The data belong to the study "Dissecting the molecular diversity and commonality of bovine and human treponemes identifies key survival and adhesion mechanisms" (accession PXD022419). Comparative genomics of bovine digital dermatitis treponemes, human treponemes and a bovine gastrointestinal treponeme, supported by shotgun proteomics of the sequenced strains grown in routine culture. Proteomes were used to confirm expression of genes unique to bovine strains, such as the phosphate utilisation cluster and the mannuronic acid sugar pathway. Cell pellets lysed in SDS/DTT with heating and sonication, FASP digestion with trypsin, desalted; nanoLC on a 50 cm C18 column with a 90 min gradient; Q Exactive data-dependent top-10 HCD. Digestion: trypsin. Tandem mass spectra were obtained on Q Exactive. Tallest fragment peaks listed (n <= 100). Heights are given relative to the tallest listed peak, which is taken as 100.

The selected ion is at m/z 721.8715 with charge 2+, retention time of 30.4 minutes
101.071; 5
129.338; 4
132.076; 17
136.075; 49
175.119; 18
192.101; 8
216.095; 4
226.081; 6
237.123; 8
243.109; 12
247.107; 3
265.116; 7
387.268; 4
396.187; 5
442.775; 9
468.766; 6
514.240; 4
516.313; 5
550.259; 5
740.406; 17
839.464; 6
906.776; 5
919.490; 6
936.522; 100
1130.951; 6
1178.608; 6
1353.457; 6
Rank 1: YTNQPVSHELVR, probability 99%
Formula: C63H99N19O20
Calculated mass: 1441.7314 Da
Mass error: -2.0 ppm
Share of listed intensity explained: 79%
Bonds covered: 7 of 11
Observed mass: 1441.728 Da
Residues whose order the peaks leave open: Y1-T2, N3-Q4, S7-H8, L10-V11
Ions assigned: y1 (175.119); y3 (387.268); y4 (516.313); y6 (740.406); y7 (839.464); y8 (936.522); y8 2+ (468.766); y10 (1178.608); b2 (265.116); y8-NH3 (919.490); b2-H2O (247.107); a2 (237.123); TN internal (216.095); NQ internal (243.109); PVSHE internal (550.259); immonium Q (101.071); immonium Y (136.075)